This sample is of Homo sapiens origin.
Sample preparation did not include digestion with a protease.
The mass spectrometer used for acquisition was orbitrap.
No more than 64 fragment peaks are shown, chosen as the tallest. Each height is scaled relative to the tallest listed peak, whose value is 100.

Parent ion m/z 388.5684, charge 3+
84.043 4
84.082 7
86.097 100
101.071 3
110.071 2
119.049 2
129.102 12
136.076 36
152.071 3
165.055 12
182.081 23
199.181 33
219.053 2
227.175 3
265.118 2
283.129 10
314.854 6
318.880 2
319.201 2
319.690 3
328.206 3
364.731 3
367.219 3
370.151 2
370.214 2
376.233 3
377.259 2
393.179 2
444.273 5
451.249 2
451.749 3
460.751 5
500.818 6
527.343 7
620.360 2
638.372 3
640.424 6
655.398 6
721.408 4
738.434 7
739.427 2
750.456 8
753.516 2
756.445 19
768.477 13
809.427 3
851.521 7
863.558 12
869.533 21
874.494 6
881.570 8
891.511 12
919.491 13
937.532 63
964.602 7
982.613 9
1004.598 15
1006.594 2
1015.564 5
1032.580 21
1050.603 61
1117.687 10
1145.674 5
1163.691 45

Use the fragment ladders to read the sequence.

Precursor at m/z 388.5684 and 3+, hence neutral mass 1162.683 Da.

From the C-terminus, the y series, with water plus one proton (19.018) as its origin:
y1 182.081: +163.063 = Y
y2 283.129: +101.048 = T
y? 809.427: +526.298 = a gap, not read here
y? 937.532: +128.105 = K
y? 1050.603: +113.071 = L/I
MH+ - last y ion: 113.09 = L/I

We read the b series from the N-terminus, starting from a proton (1.007):
b2 227.175: +226.168 = a gap consistent with L/I + L/I
b? 753.516: +526.341 = a gap, not read here
b? 881.570: +128.054 = Q
b? 982.613: +101.043 = T
Beyond the last b ion, up to the whole peptide (MH+, less water): 163.07 = Y

b 753.516 plus y 809.427 differs from the neutral mass plus two protons by 398.25 = a gap, not read here

So far the sequence reads LLK[398.25 Da]QTY, with masses in place of the unread parts. Read L as L or I.

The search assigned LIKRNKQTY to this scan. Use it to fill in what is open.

398.25 Da is RNK, whose residues add up to 398.239.
Its calculated mass is 1162.682 Da, and the precursor gives 1162.683.

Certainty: 0.99
Annotated peaks: Q-NH3 immonium = 84.043 | K-NH3 immonium = 84.082 | L/I immonium = 86.097 | Q immonium = 101.071 | Y immonium = 136.076 | y1+ = 182.081 | a2+ = 199.181 | b2+ = 227.175 | y2-H2O+ = 265.118 | y2+ = 283.129 | b6++ = 377.259 | y3-H2O+ = 393.179 | y7-NH3++ = 460.751 | KRNK internal = 527.343 | b6+ = 753.516 | y6+ = 809.427 | b7-H2O+ = 863.558 | b7+ = 881.570 | y7+ = 937.532 | b8-H2O+ = 964.602 | b8+ = 982.613 | y8-H2O+ = 1032.580 | y8+ = 1050.603 | precursor+ = 1163.691